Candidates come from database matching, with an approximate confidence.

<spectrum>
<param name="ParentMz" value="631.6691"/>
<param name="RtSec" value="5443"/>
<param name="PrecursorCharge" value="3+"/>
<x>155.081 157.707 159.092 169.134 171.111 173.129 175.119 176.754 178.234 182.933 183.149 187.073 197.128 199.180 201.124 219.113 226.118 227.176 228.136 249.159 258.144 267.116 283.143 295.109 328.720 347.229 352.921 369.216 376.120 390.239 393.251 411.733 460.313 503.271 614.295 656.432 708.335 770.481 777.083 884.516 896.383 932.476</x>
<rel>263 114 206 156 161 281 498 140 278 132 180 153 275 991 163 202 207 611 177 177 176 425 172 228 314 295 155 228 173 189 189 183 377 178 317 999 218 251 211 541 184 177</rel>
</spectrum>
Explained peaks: int. PV-CO (169.134); int. TV-CO (173.129); int. PV (197.128); a2 (199.180); int. TV (201.124); b2 (227.176); int. IN (228.136); int. YM-CO (267.116); int. YM (295.109); y6++ (328.720); y3 (347.229); int. MDE (376.120); b3 (390.239); y4 (460.313); b4-H2O (503.271); y6 (656.432); y7 (770.481); y8 (884.516); b7 (896.383)
Putative peptide: ILYMMDEINNPVLTVK
Match probability: 99%
Calculated monoisotopic mass: 1891.9787 Da
Backbone bonds with an ion: 8 of 15
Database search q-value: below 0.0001
Neutral mass: 1891.985 Da
Stretches of unproven order: M4-E7, P11-V12, T14-K16

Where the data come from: Species: Mus musculus. The sample: strain: C57; material: sensorimotor cortex homogenate; treatment: monomeric alpha-synuclein (control); time: 3 months post-injection; extract: phosphopeptide enrichment (PolyMAC). Proteins were cut into peptides with trypsin. Mass spectrometer: Orbitrap Fusion Lumos. Fragmentation method: HCD.